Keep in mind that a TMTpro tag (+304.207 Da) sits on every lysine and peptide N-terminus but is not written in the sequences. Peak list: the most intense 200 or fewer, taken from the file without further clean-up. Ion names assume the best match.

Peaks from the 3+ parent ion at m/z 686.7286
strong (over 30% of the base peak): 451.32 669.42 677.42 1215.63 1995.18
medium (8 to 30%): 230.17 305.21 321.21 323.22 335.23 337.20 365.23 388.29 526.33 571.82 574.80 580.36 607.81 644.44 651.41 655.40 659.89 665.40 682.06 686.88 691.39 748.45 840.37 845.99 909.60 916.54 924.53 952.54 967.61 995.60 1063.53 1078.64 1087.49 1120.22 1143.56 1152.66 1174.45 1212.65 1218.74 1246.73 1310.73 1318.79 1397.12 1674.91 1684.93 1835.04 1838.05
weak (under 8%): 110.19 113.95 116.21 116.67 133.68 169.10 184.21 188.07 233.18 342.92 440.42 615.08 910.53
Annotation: {"451.32": "y1 +K", "580.36": "y2 +E", "677.42": "y3 +P", "748.45": "y4 +A", "916.54": "y6 +PA", "995.60": "b3 +KEE", "571.82": "b4++ +M[Oxidation]", "1310.73": "b6 +PA", "691.39": "b7++ +A", "1078.64": "b4-CH4SO", "1246.73": "b6-CH4SO", "967.61": "a3", "665.40": "p-CH4SO+++", "305.21": "tag ion"}
Candidate: KEEM[Oxidation]PAAPEK
Confidence in the match: 0.99
Next best: none
Mods: oxidation on M4 | Calculated mass: 2057.1649 Da | Intensity explained: 31% | Cleavages seen: 6 of 9 | From protein: Neurofilament heavy polypeptide (Nefh, P19246) | Precursor neutral mass: 2057.164 Da | Order not fixed by the main ion series: K1-E3, P5-A6

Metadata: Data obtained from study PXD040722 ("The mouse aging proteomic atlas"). organism=Mus musculus. Conditions of this sample: strain: C57BL/6J; genotype: wild type; mixed in run: ages 6, 15, 24 and 30 months. Protein cleavage by trypsin. Data were collected on Orbitrap Fusion Lumos.